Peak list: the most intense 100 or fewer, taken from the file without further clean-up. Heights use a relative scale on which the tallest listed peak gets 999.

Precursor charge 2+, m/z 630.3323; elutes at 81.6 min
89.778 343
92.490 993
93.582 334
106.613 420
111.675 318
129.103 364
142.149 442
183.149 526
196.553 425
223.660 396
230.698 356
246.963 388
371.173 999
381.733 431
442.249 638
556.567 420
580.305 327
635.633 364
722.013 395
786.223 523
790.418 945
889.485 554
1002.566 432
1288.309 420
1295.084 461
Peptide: C(+57.02)PIVTAAVWSR (0.90)
Modified residues: carbamidomethylation on C1
Elemental formula: C56H90N16O15S
Calculated mass: 1258.6492 Da
Precursor mass error: +0.7 ppm
Cleavages seen: 3 of 10
Organism: Sparus aurata
Observed mass: 1258.650 Da
Order not shown by the fragments: C1-P2, T5-R11
Matched peaks: 790.418 y7, 889.485 y8, 1002.566 y9, 371.173 b3

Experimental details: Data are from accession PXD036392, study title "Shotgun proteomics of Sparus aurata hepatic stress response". The material is from Sparus aurata. Sample conditions: material: liver; trial: overcrowding; time: 54 days. The digestion used trypsin. Measured on Q Exactive.